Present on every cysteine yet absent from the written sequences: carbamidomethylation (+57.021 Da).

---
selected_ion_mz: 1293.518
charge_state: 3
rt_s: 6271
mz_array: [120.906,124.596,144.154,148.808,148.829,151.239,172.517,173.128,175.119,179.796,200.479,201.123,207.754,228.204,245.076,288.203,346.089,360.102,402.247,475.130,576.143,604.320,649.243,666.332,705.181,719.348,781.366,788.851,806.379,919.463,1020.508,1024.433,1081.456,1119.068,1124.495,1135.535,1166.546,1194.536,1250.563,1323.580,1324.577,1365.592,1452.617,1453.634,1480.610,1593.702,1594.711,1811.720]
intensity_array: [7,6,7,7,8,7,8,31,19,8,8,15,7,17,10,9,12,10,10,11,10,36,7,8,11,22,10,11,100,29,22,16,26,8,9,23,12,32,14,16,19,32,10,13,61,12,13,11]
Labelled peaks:
a2 173.128
y1 175.119
b2 201.123
int DE 245.076
y2 288.203
int DDD 346.089
int DED 360.102
y3 402.247
int EDDD 475.130
y4 604.320
y5 719.348
y6 806.379
y7 919.463
y8 1020.508
b9 1024.433
b10 1081.456
y9 1135.535
a11 1166.546
b11 1194.536
y10 1250.563
b12 1323.580
b12 iso1 1324.577
y11 1365.592
b13 1452.617
y12 1480.610
y13 1593.702
y13 iso1 1594.711
b16 1811.720
Putative peptide: TVAQQHDEDGIEEEDDDDDEIDDDDTISDW(ox)NLR, probable
Chemical formula: C155H228N42O75
Intensity explained: 78%
Bond coverage: 20 of 32
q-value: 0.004
Source protein: Transportin-1 (TNPO1, Q92973)
Position in protein: 352-384
Taxon: Homo sapiens

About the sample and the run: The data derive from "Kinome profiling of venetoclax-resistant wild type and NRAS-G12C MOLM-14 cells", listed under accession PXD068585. Sample species: Homo sapiens. Sample details: strain: MOLM-14; material: cells; genotype: NRAS G12C; extract: multiplexed kinase inhibitor bead enrichment. Proteolysis: trypsin. The fragmentation method was HCD, and the measurements were made on Q Exactive HF.